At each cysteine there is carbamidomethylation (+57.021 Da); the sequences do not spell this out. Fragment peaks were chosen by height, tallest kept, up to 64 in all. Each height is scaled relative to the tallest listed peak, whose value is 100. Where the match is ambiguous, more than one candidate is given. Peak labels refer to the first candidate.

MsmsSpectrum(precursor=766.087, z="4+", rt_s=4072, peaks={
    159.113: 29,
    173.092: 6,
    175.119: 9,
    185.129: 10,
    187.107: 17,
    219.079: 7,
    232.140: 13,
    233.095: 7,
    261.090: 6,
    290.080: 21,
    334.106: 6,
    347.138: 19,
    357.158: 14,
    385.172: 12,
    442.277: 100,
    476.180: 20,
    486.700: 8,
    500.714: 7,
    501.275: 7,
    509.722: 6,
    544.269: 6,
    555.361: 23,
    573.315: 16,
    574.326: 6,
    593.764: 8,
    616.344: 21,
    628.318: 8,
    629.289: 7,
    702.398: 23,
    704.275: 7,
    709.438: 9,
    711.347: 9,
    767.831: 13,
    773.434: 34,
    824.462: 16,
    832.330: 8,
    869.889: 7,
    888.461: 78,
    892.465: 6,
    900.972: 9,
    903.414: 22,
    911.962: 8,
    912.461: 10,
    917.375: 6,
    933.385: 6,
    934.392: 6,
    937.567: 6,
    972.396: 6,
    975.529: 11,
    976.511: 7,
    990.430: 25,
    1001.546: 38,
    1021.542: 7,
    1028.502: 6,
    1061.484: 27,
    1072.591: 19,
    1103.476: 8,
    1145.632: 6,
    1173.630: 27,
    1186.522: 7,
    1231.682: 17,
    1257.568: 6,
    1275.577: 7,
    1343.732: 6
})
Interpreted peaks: 175.119 -> y1; 544.269 -> y4; 903.414 -> y7; 1061.484 -> y9; 869.889 -> y15^2; 261.090 -> b2; 972.396 -> b9-CH4SO; 233.095 -> a2
Top hit: EMIEAM(+15.99)AEDSSLNSTDFIASPFDHMTR
Est. probability: 0.85
Lower-ranked matches: something else, 0.15
Calculated monoisotopic mass: 3060.3151 Da | Share of listed intensity explained: 10% | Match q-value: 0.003 | Measured neutral mass: 3060.319 Da | Order taken from the database: E1-M2, I3-L12, N13-I18, A19-S20, P21-D23, H24-T26

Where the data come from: Sample species: Synechocystis sp. PCC 6803 substr. GT-S. Sample conditions: treatment: BS3 chemical cross-linking. The proteins had been digested by trypsin. The instrument used was Q Exactive HF.